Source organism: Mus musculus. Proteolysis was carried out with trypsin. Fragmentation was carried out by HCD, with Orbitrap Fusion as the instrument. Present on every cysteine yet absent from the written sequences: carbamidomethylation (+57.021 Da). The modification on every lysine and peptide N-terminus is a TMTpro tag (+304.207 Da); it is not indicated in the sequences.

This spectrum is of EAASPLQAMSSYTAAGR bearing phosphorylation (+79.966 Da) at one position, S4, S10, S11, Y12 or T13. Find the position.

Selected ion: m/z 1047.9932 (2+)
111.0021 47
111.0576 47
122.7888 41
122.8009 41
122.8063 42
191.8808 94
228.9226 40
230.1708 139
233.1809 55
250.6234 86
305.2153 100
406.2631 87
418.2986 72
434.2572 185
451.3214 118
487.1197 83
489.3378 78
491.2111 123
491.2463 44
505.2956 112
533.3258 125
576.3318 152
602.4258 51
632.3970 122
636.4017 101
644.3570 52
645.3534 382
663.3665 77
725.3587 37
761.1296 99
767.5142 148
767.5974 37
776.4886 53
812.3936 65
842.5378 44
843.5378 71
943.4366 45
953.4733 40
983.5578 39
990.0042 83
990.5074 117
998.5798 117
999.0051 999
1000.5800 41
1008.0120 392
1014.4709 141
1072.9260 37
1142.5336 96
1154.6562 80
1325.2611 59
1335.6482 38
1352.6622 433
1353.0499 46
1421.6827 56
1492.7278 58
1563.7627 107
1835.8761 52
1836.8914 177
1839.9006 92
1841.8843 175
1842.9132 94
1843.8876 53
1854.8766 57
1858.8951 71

S4 bears the modification, and the peptide is EAAS[Phospho]PLQAMSSYTAAGR. When tested against y10 at 1014.4709, y11 at 1142.5336 and y13 at 1352.6622, the placement at S4 holds and the placement at S10 does not. Fits S4, not S11: y10 at 1014.4709, y11 at 1142.5336 and y13 at 1352.6622. What is seen for y10 at 1014.4709, y11 at 1142.5336 and y13 at 1352.6622 fits S4 and does not fit Y12.

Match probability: 0.99
Explained peaks: {"whole tag": 305.2153, "a1": 406.2631, "b1": 434.2572, "b2": 505.2956, "b3": 576.3318, "b4-H3PO4": 645.3534, "y7": 725.3587, "y8": 812.3936, "y9": 943.4366, "b6": 953.4733, "b7-H3PO4": 983.5578, "p-H3PO4++": 999.0051, "y10": 1014.4709, "y11": 1142.5336, "y13-NH3": 1335.6482, "y13": 1352.6622, "y14-H3PO4": 1421.6827, "y15-H3PO4": 1492.7278, "y16-H3PO4": 1563.7627}